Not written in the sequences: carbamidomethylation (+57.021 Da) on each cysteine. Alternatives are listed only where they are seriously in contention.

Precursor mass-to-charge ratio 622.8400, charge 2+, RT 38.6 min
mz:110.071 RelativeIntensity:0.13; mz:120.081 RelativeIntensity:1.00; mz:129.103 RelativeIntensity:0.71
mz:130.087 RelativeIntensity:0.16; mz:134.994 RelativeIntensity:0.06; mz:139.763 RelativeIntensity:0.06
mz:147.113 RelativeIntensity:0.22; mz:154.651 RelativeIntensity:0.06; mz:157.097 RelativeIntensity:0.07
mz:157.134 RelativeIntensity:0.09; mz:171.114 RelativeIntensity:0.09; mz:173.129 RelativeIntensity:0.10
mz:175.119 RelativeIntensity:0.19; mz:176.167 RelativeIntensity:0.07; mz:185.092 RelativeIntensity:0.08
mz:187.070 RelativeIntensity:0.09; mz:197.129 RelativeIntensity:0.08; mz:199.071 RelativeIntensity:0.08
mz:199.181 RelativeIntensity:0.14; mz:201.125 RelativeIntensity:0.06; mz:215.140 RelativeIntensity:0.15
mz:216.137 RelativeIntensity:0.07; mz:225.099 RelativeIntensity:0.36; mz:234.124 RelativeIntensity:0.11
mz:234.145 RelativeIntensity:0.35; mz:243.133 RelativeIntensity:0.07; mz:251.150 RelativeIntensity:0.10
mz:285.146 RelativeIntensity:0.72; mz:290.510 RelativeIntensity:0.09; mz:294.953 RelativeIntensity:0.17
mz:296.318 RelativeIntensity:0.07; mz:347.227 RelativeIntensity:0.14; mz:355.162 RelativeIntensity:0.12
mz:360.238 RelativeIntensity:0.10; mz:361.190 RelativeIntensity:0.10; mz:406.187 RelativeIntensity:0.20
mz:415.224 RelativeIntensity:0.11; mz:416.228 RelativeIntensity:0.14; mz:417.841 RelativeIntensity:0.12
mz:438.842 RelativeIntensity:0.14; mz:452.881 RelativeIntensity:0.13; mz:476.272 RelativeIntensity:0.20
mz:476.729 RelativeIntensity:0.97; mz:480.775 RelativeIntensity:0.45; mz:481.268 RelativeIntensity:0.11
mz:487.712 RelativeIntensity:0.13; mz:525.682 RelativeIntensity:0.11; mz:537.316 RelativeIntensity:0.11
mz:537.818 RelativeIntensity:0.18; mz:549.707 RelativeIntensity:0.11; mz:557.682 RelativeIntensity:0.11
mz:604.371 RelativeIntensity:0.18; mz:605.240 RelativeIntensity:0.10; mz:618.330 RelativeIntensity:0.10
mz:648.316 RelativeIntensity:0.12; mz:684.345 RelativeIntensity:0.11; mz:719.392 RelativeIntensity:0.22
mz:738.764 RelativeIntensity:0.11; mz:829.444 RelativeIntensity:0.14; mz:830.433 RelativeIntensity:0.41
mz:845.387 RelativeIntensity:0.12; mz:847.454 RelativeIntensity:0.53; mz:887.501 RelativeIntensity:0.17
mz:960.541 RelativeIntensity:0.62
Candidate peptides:
* (+42.01)-EILQDKELSK - 99%
Mods: acetylation on the N-terminus | Chemical formula: C54H93N13O20 | Calculated monoisotopic mass: 1243.6660 Da | Cleavages seen: 9 of 9 | From protein: DNA polymerase subunit gamma-2 (POLG2, Q9UHN1) | Species: Homo sapiens | Neutral mass: 1243.665 Da
Fragment matches:
mz:110.071 RelativeIntensity:0.13 id:?; mz:120.081 RelativeIntensity:1.00 id:?; mz:129.103 RelativeIntensity:0.71 id:y1-H2O
mz:130.087 RelativeIntensity:0.16 id:y1-NH3; mz:134.994 RelativeIntensity:0.06 id:?; mz:139.763 RelativeIntensity:0.06 id:?
mz:147.113 RelativeIntensity:0.22 id:y1; mz:154.651 RelativeIntensity:0.06 id:?; mz:157.097 RelativeIntensity:0.07 id:?
mz:157.134 RelativeIntensity:0.09 id:?; mz:171.114 RelativeIntensity:0.09 id:?; mz:173.129 RelativeIntensity:0.10 id:?
mz:175.119 RelativeIntensity:0.19 id:?; mz:176.167 RelativeIntensity:0.07 id:?; mz:185.092 RelativeIntensity:0.08 id:?
mz:187.070 RelativeIntensity:0.09 id:?; mz:197.129 RelativeIntensity:0.08 id:?; mz:199.071 RelativeIntensity:0.08 id:?
mz:199.181 RelativeIntensity:0.14 id:?; mz:201.125 RelativeIntensity:0.06 id:?; mz:215.140 RelativeIntensity:0.15 id:?
mz:216.137 RelativeIntensity:0.07 id:y2-H2O; mz:225.099 RelativeIntensity:0.36 id:?; mz:234.124 RelativeIntensity:0.11 id:?
mz:234.145 RelativeIntensity:0.35 id:y2; mz:243.133 RelativeIntensity:0.07 id:?; mz:251.150 RelativeIntensity:0.10 id:?
mz:285.146 RelativeIntensity:0.72 id:b2; mz:290.510 RelativeIntensity:0.09 id:?; mz:294.953 RelativeIntensity:0.17 id:?
mz:296.318 RelativeIntensity:0.07 id:?; mz:347.227 RelativeIntensity:0.14 id:y3; mz:355.162 RelativeIntensity:0.12 id:?
mz:360.238 RelativeIntensity:0.10 id:?; mz:361.190 RelativeIntensity:0.10 id:?; mz:406.187 RelativeIntensity:0.20 id:?
mz:415.224 RelativeIntensity:0.11 id:y7-H2O²⁺; mz:416.228 RelativeIntensity:0.14 id:?; mz:417.841 RelativeIntensity:0.12 id:?
mz:438.842 RelativeIntensity:0.14 id:?; mz:452.881 RelativeIntensity:0.13 id:?; mz:476.272 RelativeIntensity:0.20 id:y4
mz:476.729 RelativeIntensity:0.97 id:?; mz:480.775 RelativeIntensity:0.45 id:y8²⁺; mz:481.268 RelativeIntensity:0.11 id:?
mz:487.712 RelativeIntensity:0.13 id:?; mz:525.682 RelativeIntensity:0.11 id:?; mz:537.316 RelativeIntensity:0.11 id:y9²⁺
mz:537.818 RelativeIntensity:0.18 id:?; mz:549.707 RelativeIntensity:0.11 id:?; mz:557.682 RelativeIntensity:0.11 id:?
mz:604.371 RelativeIntensity:0.18 id:y5; mz:605.240 RelativeIntensity:0.10 id:?; mz:618.330 RelativeIntensity:0.10 id:?
mz:648.316 RelativeIntensity:0.12 id:?; mz:684.345 RelativeIntensity:0.11 id:?; mz:719.392 RelativeIntensity:0.22 id:y6
mz:738.764 RelativeIntensity:0.11 id:?; mz:829.444 RelativeIntensity:0.14 id:y7-H2O; mz:830.433 RelativeIntensity:0.41 id:y7-NH3
mz:845.387 RelativeIntensity:0.12 id:?; mz:847.454 RelativeIntensity:0.53 id:y7; mz:887.501 RelativeIntensity:0.17 id:?
mz:960.541 RelativeIntensity:0.62 id:y8

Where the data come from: Sample from Homo sapiens. Cleaved with trypsin. Fragmentation technique: HCD.